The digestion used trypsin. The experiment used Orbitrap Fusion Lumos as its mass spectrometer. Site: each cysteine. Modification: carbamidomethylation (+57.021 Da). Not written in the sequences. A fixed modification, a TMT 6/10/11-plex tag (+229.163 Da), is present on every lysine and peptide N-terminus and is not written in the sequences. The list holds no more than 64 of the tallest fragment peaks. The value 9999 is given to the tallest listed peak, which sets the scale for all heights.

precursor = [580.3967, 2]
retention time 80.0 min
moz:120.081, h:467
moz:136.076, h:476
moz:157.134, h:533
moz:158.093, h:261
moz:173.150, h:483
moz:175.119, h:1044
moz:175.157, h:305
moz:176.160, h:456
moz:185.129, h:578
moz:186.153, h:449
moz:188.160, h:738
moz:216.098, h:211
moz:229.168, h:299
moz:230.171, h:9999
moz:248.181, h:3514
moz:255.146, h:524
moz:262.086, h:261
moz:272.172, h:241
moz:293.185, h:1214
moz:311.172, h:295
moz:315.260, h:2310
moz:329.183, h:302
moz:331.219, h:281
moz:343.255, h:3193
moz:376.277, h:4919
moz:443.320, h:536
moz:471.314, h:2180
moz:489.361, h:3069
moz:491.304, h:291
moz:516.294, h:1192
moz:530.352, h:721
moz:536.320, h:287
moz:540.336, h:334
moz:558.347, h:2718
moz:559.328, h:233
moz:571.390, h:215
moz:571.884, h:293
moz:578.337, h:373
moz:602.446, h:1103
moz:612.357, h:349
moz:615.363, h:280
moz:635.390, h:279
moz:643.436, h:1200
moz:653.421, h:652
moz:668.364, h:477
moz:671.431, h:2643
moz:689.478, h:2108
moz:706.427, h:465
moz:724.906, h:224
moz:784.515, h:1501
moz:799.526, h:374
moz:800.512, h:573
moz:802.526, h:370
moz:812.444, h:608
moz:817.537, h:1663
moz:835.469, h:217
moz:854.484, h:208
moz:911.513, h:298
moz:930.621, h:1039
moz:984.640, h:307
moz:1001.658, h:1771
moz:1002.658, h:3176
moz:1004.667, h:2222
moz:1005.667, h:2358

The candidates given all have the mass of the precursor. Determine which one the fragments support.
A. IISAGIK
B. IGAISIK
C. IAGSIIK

Chosen: C (IAGSIIK). The number of matched b and y ions is 6 for A, 8 for B and 10 for C.

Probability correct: 98%
Fragment assignments:
376.277	y1+
489.361	y2+
602.446	y3+
689.478	y4+
817.537	y6+
343.255	b1+
471.314	b3+
558.347	b4+
671.431	b5+
784.515	b6+
799.526	y6-H2O+
800.512	y6-NH3+
540.336	b4-H2O+
653.421	b5-H2O+
315.260	a1+
443.320	a3+
530.352	a4+
643.436	a5+
571.390	precursor-H2O++
571.884	precursor-NH3++
216.098	internal AGS
329.183	internal AGSI
230.171	intact tag